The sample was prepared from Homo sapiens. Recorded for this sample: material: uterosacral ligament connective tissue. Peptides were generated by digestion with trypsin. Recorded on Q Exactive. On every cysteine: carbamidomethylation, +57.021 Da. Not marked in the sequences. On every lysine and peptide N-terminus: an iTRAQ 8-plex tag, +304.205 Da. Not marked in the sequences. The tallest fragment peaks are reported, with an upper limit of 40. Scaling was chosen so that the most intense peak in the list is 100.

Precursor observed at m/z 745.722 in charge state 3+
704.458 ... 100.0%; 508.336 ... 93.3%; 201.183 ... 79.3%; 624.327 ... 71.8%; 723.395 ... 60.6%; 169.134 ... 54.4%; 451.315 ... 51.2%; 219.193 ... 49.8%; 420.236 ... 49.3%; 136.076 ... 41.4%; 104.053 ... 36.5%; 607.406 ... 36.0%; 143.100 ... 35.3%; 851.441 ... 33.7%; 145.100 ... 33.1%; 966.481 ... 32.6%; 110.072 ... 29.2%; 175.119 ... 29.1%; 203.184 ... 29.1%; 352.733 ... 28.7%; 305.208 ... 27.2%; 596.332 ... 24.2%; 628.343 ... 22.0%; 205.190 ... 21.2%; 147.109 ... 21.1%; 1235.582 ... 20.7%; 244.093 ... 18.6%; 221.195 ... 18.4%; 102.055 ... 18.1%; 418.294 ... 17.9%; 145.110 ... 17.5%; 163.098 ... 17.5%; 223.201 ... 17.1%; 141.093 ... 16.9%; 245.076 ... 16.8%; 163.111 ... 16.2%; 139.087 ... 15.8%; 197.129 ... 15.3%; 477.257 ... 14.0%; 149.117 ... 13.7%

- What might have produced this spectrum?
  1. DGFVQDEGTMFPVGK	confident

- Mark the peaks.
  102.055	Imm-E
104.053	Imm-M
169.134	int PV-CO
197.129	int PV
244.093	int QD
245.076	int DE
352.733	y4 2+
420.236	b1
451.315	y1
477.257	b2
508.336	y2
596.332	a3
607.406	y3
624.327	b3
704.458	y4
723.395	b4
966.481	b6
1235.582	b9-H2O

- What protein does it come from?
  Complement component C7 (C7, P10643), residues 579 to 593.

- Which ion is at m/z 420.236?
  Assignment for m/z 420.236: b1, i.e. the first residue (D), charge 1+.

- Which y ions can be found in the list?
  y1, y2, y3 and y4.